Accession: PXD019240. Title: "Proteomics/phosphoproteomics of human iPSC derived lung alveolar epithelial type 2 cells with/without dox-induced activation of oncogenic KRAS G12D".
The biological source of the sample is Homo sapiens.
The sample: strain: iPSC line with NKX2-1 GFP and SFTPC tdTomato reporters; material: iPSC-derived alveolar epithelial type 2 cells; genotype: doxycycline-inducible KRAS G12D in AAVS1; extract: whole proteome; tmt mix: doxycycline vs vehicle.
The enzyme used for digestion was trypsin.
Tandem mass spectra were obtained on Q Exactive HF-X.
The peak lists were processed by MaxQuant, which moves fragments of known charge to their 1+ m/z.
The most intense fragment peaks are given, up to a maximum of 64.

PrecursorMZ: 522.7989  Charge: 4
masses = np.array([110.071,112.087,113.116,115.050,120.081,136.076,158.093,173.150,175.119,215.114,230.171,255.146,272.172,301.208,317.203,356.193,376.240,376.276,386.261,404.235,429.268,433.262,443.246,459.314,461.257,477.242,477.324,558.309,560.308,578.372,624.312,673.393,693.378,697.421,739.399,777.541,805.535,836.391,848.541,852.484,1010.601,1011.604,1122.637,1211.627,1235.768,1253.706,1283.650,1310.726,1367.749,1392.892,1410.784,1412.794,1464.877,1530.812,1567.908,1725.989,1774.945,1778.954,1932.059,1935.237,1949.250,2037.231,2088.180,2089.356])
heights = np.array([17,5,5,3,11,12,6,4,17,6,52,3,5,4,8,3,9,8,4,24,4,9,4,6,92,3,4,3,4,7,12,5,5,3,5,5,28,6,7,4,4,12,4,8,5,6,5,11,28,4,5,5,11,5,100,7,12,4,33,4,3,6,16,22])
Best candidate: (tmt)-AFK(tmt)PPPRPDFGTSGR
Chance of being right: 90%
Elemental formula: C90[13C]8H152N24[15N]2O24 | Monoisotopic mass: 2087.1682 Da | Bond coverage: 6 of 14 | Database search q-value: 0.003 | From protein: Protein argonaute-2 (AGO2, Q9UKV8) | Position in protein: 22-36 | Taxon: Homo sapiens | Precursor neutral mass: 2087.166 Da
Fragment matches: 112.087 = imm. R-NH3; 120.081 = imm. F; 158.093 = y(1)-NH3; 175.119 = y(1); 215.114 = y(2)-NH3; 230.171 = intact tag; 301.208 = b(1); 477.242 = y(5); 624.312 = y(6); 777.541 = a(3); 805.535 = b(3); 836.391 = y(8); 1235.768 = b(7)-NH3; 1283.650 = y(12); 1464.877 = b(9); 2088.180 = p